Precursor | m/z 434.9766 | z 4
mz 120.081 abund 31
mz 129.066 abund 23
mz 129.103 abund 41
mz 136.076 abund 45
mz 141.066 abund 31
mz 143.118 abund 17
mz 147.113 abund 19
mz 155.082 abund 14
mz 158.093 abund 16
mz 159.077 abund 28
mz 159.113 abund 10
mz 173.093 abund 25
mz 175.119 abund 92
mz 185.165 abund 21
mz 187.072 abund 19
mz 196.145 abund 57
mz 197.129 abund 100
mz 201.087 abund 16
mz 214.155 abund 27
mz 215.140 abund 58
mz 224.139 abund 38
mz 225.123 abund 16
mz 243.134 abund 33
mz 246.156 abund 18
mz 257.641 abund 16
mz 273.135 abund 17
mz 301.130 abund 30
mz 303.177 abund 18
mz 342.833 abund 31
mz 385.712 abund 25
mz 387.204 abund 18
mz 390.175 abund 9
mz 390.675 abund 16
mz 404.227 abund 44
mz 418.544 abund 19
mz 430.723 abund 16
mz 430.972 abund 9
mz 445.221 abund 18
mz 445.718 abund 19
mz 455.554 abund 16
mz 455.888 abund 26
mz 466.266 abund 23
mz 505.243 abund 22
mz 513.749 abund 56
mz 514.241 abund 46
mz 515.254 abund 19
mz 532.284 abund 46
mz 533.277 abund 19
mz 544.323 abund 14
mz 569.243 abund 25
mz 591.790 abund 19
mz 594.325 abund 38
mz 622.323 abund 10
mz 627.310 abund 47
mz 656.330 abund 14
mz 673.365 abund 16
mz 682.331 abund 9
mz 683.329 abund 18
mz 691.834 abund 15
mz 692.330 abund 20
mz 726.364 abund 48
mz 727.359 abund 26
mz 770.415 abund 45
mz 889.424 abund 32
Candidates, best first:
1. QLLEAGVHYGHQTQR (prob. 99%)
PTMs: none
Formula: C75H117N25O23
Bond coverage: 10 of 14
Protein match: Small ribosomal subunit protein uS2 (rpsB, A1B8E9)
Protein positions: 12-26
Species: Paracoccus denitrificans
Fragment annotation:
mz 120.081 abund 31 "unknown"
mz 129.066 abund 23 "internal AG"
mz 129.103 abund 41 "unknown"
mz 136.076 abund 45 "immonium Y"
mz 141.066 abund 31 "unknown"
mz 143.118 abund 17 "unknown"
mz 147.113 abund 19 "unknown"
mz 155.082 abund 14 "unknown"
mz 158.093 abund 16 "y1-NH3"
mz 159.077 abund 28 "unknown"
mz 159.113 abund 10 "unknown"
mz 173.093 abund 25 "internal EA-CO"
mz 175.119 abund 92 "y1"
mz 185.165 abund 21 "unknown"
mz 187.072 abund 19 "unknown"
mz 196.145 abund 57 "unknown"
mz 197.129 abund 100 "unknown"
mz 201.087 abund 16 "internal EA"
mz 214.155 abund 27 "a2"
mz 215.140 abund 58 "internal LE-CO"
mz 224.139 abund 38 "b2-H2O"
mz 225.123 abund 16 "b2-NH3"
mz 243.134 abund 33 "internal LE"
mz 246.156 abund 18 "unknown"
mz 257.641 abund 16 "y4-H2O++"
mz 273.135 abund 17 "internal HY-CO"
mz 301.130 abund 30 "internal HY"
mz 303.177 abund 18 "y2"
mz 342.833 abund 31 "y8+++"
mz 385.712 abund 25 "unknown"
mz 387.204 abund 18 "y3-NH3"
mz 390.175 abund 9 "unknown"
mz 390.675 abund 16 "unknown"
mz 404.227 abund 44 "y3"
mz 418.544 abund 19 "y11+++"
mz 430.723 abund 16 "precursor-NH3++++"
mz 430.972 abund 9 "precursor-NH3++++ iso1"
mz 445.221 abund 18 "y7++"
mz 445.718 abund 19 "unknown"
mz 455.554 abund 16 "unknown"
mz 455.888 abund 26 "unknown"
mz 466.266 abund 23 "b4-H2O"
mz 505.243 abund 22 "unknown"
mz 513.749 abund 56 "y8++"
mz 514.241 abund 46 "unknown"
mz 515.254 abund 19 "y4-NH3"
mz 532.284 abund 46 "y4"
mz 533.277 abund 19 "unknown"
mz 544.323 abund 14 "unknown"
mz 569.243 abund 25 "unknown"
mz 591.790 abund 19 "y10++"
mz 594.325 abund 38 "b6-H2O"
mz 622.323 abund 10 "unknown"
mz 627.310 abund 47 "y11++"
mz 656.330 abund 14 "unknown"
mz 673.365 abund 16 "unknown"
mz 682.331 abund 9 "unknown"
mz 683.329 abund 18 "y12-NH3++"
mz 691.834 abund 15 "y12++"
mz 692.330 abund 20 "y12++ iso1"
mz 726.364 abund 48 "y6"
mz 727.359 abund 26 "unknown"
mz 770.415 abund 45 "unknown"
mz 889.424 abund 32 "y7"

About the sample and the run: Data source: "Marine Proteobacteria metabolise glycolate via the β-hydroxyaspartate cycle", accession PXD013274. Species of origin: Paracoccus denitrificans PD1222. Recorded for this sample: strain: PD1222; material: cells; time: mid-exponential phase; extract: SDS lysate, tryptic peptides (SP3). The proteins had been digested by trypsin. Instrument for these spectra: Q Exactive.